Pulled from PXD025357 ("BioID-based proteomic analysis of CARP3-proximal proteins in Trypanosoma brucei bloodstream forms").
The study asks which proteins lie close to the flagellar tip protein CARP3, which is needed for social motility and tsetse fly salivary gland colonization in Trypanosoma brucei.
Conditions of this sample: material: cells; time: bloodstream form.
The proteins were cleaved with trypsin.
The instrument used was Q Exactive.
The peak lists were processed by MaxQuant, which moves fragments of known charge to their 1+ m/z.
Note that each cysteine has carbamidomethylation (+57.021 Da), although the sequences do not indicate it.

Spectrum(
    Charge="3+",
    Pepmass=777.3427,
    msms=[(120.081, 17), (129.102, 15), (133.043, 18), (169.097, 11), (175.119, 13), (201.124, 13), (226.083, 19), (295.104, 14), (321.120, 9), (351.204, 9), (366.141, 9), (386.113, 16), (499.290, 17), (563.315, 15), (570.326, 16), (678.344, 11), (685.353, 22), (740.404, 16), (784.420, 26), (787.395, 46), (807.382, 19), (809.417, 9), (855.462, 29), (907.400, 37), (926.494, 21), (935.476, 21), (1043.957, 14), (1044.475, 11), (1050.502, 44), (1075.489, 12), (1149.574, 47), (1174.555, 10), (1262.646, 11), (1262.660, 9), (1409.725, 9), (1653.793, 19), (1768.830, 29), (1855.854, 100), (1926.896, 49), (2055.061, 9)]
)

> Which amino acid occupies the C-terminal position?
R = arginine.

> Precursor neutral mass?
The value is 2329.006 Da, the product of (m/z − 1.00728) and 3.

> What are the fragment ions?
175.12 y_1
563.32 y_5
678.34 y_6
807.38 y_7
935.48 y_8
1050.50 y_9
1149.57 y_10
1262.66 y_11
1409.73 y_12
1653.79 y_14
1768.83 y_15
1855.85 y_16
1926.90 y_17
1043.96 y_18^2
226.08 b_2-18
386.11 b_3-18
201.12 SL internal
120.08 immonium F
133.04 immonium C(cam)

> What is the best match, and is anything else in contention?
ENCASDDEFIVDKEDSSLTR [99%]

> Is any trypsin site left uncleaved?
1: after K13.

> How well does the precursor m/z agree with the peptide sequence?
The calculated m/z comes out at 777.3411, for an error of +2.0 ppm.